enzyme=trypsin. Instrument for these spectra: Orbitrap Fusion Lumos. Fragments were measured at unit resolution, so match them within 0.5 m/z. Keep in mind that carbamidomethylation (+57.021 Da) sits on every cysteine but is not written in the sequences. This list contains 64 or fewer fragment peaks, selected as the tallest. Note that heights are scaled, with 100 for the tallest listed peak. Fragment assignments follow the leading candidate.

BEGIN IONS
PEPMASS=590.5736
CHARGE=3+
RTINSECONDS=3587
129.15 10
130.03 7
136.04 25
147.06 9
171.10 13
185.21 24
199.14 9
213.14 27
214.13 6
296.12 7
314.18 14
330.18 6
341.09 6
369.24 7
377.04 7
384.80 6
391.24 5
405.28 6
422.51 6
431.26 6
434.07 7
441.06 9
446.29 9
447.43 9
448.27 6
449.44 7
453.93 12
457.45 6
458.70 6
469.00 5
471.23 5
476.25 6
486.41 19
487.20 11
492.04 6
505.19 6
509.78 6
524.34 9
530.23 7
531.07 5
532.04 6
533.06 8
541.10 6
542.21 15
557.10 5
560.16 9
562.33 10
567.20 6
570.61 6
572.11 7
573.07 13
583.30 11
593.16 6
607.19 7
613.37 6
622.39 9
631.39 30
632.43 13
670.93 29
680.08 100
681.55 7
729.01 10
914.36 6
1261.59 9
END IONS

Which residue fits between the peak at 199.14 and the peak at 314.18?
That is a gap of 115.04, so it matches aspartate (D) (residue mass 115.03).

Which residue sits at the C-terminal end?
Lysine, i.e. K.

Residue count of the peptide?
15 residues.

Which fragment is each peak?
* 147.06 = y1
* 377.04 = y3
* 341.09 = y5^2+
* 384.80 = y6^2+
* 449.44 = y7^2+
* 729.01 = y12^2+
* 486.41 = y12^3+
* 199.14 = b2
* 314.18 = b3
* 129.15 = y1-H2O
* 446.29 = y4-H3PO4
* 583.30 = y5-H3PO4
* 914.36 = y8-H3PO4
* 1261.59 = y11-H3PO4
* 631.39 = y11-H3PO4^2+
* 296.12 = b3-H2O
* 171.10 = a2
* 453.93 = y11^3+ or y12-H3PO4^3+
* 680.08 = y11^2+ or y12-H3PO4^2+
* 136.04 = imm. Y

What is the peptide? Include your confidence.
TPDPPSYDESHS(+79.97)TEK (confidence 90%); TPDPPSYDESHST(+79.97)EK (confidence 5%)

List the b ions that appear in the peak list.
b2 and b3.

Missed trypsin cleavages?
No missed sites.